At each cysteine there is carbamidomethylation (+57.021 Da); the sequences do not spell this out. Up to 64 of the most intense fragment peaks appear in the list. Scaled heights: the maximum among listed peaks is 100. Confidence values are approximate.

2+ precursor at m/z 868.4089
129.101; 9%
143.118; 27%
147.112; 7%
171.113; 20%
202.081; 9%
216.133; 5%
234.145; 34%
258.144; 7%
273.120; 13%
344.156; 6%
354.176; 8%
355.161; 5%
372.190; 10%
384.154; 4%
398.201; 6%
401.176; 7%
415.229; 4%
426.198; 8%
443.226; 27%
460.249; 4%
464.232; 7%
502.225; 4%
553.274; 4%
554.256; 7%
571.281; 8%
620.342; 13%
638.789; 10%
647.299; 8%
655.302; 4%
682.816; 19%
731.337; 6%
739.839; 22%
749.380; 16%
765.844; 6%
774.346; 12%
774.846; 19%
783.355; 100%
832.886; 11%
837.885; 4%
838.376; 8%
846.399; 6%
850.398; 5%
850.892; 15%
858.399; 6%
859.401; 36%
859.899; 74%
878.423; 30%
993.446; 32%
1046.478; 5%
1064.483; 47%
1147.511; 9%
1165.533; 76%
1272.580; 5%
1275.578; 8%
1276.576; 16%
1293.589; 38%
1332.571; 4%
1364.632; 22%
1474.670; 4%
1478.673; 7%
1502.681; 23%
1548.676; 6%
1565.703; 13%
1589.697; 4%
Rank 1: AVSNAQTADEERTESK, 99%
PTMs: none
Molecular formula: C68H114N22O31
Theoretical neutral mass: 1734.8020 Da
Intensity explained: 92%
Neutral mass: 1734.803 Da
Residues the ladder does not order: T13-E14
Peaks accounted for: {"y1": 147.112, "y2": 234.145, "y4": 464.232, "y5": 620.342, "y6": 749.380, "y7": 878.423, "y8": 993.446, "y9": 1064.483, "y10": 1165.533, "y11": 1293.589, "y11 2+": 647.299, "y12": 1364.632, "y12 2+": 682.816, "y13": 1478.673, "y13 2+": 739.839, "y14": 1565.703, "y14 2+": 783.355, "y15 2+": 832.886, "b2": 171.113, "b3": 258.144, "b4": 372.190, "b5": 443.226, "b6": 571.281, "b9": 858.399, "b12": 1272.580, "b14": 1502.681, "b15": 1589.697, "y1-H2O": 129.101, "y2-H2O": 216.133, "y9-H2O": 1046.478, "y10-H2O": 1147.511, "y11-H2O": 1275.578, "y11-NH3": 1276.576, "y11-NH3 2+": 638.789, "y14-NH3": 1548.676, "y14-H2O 2+": 774.346, "y14-NH3 2+": 774.846, "b4-H2O": 354.176, "b4-NH3": 355.161, "b5-NH3": 426.198, "b6-H2O": 553.274, "b6-NH3": 554.256, "b7-NH3": 655.302, "a2": 143.118, "a5": 415.229, "a14": 1474.670, "parent-H2O 2+": 859.401, "parent-NH3 2+": 859.899, "SN internal": 202.081, "SNA internal": 273.120, "SNAQ internal": 401.176}

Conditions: Sample details: run type: standard. How were the ions fragmented? By HCD. The peptides are synthetic standards.